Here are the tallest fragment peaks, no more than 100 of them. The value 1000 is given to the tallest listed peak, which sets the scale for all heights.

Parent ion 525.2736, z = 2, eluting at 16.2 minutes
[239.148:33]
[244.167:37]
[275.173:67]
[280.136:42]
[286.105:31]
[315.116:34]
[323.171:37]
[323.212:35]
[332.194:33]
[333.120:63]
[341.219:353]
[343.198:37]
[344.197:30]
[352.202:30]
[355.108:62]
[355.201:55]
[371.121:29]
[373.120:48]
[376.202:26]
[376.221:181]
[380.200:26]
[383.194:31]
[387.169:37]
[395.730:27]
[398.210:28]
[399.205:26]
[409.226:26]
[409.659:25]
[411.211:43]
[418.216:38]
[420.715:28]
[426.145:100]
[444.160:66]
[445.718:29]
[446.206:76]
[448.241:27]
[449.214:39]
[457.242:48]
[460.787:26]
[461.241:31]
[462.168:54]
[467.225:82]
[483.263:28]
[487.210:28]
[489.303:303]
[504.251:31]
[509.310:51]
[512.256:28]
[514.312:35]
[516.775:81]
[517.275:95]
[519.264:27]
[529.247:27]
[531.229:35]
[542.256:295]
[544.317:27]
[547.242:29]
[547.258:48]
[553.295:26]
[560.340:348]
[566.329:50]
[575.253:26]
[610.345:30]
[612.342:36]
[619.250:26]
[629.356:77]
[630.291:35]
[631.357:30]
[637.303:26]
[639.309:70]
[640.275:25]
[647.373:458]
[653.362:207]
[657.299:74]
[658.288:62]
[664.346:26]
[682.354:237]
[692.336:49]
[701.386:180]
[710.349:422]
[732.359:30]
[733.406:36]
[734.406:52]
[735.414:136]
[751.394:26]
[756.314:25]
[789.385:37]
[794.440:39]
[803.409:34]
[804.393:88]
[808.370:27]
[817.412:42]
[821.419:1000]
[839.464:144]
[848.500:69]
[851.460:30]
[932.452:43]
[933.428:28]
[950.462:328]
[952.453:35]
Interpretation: VEC[Propionamide]SALTQK
Confidence in the match: secure
Modified residues: propionamide on C3
Calculated mass: 1048.5223 Da
Error: +9.9 ppm
Explained intensity: 41%
Observed mass: 1048.533 Da
Specificity: one end was not made by the enzyme
Ion assignments: 275.173 y2, 333.120 internal-C[Propionamide]SA, 343.198 internal-LTQ, 376.221 y3, 411.211 y7^2+, 446.206 internal-C[Propionamide]SAL, 462.168 internal-EC[Propionamide]SA, 467.225 y8-NH3^2+, 489.303 y4, 560.340 y5, 629.356 y6-H2O, 647.373 y6, 803.409 y7-H2O, 804.393 y7-NH3, 821.419 y7, 932.452 y8-H2O, 933.428 y8-NH3, 950.462 y8

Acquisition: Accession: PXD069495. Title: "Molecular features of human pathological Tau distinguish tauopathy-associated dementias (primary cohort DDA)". The sample originates from Homo sapiens. Recorded for this sample: material: cerebral cortex; clinical group: Alzheimer disease; extract: sarkosyl-insoluble fraction. Protease used: trypsin. Acquired on timsTOF Pro.